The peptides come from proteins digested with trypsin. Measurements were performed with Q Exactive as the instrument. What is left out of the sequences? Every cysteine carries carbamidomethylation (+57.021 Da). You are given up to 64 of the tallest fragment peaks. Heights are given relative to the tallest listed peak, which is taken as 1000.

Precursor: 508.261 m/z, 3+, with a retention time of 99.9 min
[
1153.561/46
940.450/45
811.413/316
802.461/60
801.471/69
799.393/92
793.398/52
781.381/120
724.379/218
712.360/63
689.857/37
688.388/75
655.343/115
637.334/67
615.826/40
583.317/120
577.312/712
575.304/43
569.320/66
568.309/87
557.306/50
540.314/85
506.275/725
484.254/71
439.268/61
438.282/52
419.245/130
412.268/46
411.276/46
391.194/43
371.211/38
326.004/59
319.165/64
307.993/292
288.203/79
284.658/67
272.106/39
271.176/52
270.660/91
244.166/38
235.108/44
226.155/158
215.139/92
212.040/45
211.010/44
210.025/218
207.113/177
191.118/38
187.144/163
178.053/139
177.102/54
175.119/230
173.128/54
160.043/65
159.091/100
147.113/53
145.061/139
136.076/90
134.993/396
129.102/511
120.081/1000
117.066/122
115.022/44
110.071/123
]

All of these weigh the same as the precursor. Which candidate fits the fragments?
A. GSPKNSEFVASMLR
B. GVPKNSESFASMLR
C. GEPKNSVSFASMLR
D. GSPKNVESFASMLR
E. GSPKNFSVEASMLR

The answer is D.

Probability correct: 0.99
Assignments:
- 175.119: y1
- 288.203: y2
- 419.245: y3
- 506.275: y4
- 577.312: y5
- 724.379: y6
- 811.413: y7
- 940.450: y8
- 1153.561: y10
- 689.857: y12^2
- 145.061: b2
- 484.254: b5
- 583.317: b6
- 712.360: b7
- 799.393: b8
- 271.176: y2-NH3
- 793.398: y7-H2O
- 781.381: b8-H2O
- 391.194: b8-H2O^2
- 117.066: a2
- 207.113: internal SF-CO
- 226.155: internal PK
- 235.108: internal SF
- 439.268: internal PKNV
- 568.309: internal PKNVE
- 655.343: internal PKNVES
- 120.081: imm F